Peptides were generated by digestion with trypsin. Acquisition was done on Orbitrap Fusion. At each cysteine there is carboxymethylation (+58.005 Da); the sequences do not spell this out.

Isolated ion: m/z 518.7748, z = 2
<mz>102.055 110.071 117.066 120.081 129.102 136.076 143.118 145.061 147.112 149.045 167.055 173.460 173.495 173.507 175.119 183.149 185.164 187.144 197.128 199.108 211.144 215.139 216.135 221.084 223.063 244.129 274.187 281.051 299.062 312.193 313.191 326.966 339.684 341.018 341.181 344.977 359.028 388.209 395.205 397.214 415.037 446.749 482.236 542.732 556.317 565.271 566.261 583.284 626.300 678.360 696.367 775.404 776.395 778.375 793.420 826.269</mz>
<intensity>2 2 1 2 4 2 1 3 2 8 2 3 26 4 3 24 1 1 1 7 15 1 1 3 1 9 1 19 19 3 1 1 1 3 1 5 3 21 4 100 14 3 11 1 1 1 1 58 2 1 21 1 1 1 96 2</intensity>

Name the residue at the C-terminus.
Arginine (R)

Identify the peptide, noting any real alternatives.
SGVPLTSGYR [confident, 99%]

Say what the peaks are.
  175.119 y1
  395.205 y3
  482.236 y4
  583.284 y5
  696.367 y6
  793.420 y7
  397.214 y7++
  446.749 y8++
  145.061 b2
  244.129 b3
  341.181 b4
  565.271 y5-H2O
  566.261 y5-NH3
  678.360 y6-H2O
  339.684 y6-H2O++
  775.404 y7-H2O
  776.395 y7-NH3
  388.209 y7-H2O++
  117.066 a2
  216.135 a3
  183.149 PL-CO internal
  187.144 LT-CO internal
  197.128 VP internal
  211.144 PL internal
  215.139 LT internal
  312.193 PLT internal
  136.076 immonium Y

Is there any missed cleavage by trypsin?
Missed sites: 0.